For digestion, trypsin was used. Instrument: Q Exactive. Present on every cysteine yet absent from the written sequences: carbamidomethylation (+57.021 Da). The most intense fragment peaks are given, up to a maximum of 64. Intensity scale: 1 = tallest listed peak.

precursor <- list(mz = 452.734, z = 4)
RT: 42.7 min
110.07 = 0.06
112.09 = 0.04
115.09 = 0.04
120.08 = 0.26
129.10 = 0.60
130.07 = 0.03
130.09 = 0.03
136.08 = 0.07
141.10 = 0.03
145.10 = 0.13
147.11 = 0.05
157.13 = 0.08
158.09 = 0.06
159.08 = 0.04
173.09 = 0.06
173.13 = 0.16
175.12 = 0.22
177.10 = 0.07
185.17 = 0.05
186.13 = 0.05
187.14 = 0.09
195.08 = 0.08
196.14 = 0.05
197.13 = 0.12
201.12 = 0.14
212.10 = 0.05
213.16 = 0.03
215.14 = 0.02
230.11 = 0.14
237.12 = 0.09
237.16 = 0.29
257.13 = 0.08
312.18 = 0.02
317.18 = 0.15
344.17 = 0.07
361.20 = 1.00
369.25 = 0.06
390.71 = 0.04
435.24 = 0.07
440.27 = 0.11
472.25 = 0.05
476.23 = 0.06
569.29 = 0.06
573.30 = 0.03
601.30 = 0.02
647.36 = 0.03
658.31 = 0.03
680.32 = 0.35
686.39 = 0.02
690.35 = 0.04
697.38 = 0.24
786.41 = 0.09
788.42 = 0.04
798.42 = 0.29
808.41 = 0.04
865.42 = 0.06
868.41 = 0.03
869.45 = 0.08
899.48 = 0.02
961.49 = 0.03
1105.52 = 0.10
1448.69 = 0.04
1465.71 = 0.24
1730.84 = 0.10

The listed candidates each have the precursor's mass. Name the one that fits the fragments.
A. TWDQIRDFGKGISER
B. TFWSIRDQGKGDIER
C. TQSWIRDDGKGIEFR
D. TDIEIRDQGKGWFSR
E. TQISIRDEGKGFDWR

E, that is, TQISIRDEGKGFDWR.

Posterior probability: 0.99
Annotated peaks: 175.12 = y1; 361.20 = y2; 476.23 = y3; 680.32 = y5; 808.41 = y6; 1465.71 = y12; 230.11 = b2; 472.25 = b8^2+; 158.09 = y1-NH3; 344.17 = y2-NH3; 1448.69 = y12-NH3; 212.10 = b2-H2O; 112.09 = imm R-NH3; 120.08 = imm F